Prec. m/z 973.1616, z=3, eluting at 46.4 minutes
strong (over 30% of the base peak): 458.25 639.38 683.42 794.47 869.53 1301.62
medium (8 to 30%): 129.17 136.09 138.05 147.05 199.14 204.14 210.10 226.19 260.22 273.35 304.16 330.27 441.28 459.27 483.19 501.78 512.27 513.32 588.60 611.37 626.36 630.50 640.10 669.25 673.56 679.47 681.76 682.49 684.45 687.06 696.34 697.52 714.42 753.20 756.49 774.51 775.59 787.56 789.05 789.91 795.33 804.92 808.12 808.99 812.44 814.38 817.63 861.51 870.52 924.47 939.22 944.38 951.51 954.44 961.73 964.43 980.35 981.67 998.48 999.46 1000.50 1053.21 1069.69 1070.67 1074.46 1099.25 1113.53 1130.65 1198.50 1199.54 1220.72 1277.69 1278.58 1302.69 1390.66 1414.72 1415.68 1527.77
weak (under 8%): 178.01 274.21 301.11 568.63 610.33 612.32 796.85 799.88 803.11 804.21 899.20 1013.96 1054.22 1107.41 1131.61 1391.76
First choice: KPQSAVYSTGSNGILLCEAEGEPQPTIK
How sure: 99%
Alternative assignments: none
Chemical formula: C126H205N33O44S | Calculated monoisotopic mass: 2916.4539 Da | Explained intensity: 60% | Bond coverage: 20 of 27 | Source protein: Neural cell adhesion molecule L1-like protein (CHL1, O00533) | Precursor neutral mass: 2916.463 Da
Assignments: y_1 (147.05) | y_2 (260.22) | y_4 (458.25) | y_6 (683.42) | y_7 (812.44) | y_8 (869.53) | y_9 (998.48) | y_10 (1069.69) | y_11 (1198.50) | y_12 (1301.62) | y_13 (1414.72) | y_14 (1527.77) | b_2 (226.19) | b_4 (441.28) | b_5 (512.27) | b_6 (611.37) | b_7 (774.51) | b_8 (861.51) | b_12 (1220.72) | b_13 (1277.69) | b_13^2+ (639.38) | b_14 (1390.66) | b_14^2+ (696.34) | b_16^2+ (808.99) | y_7-H2O (794.47) | b_14-H2O^2+ (687.06) | b_16-H2O^2+ (799.88) | b_19-H2O^2+ (951.51) | Y immonium (136.09) | y_4 13C (459.27) | b_6 13C (612.32) | y_6 13C (684.45) | b_7 13C (775.59) | y_7-H2O 13C (795.33) | y_8 13C (870.52) | y_9 13C (999.46) | y_10 13C (1070.67) | y_11 13C (1199.54) | b_13 13C (1278.58) | y_12 13C (1302.69) | b_14 13C (1391.76) | y_13 13C (1415.68)

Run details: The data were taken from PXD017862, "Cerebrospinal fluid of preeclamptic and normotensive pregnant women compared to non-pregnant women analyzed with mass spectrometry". The biological material was derived from Homo sapiens. Sample details: material: cerebrospinal fluid; clinical group: non-pregnant. The peptides result from digestion with trypsin. Instrument: Orbitrap Fusion Lumos; fragmentation: HCD. The fragment scans are low resolution (about ±0.5 m/z).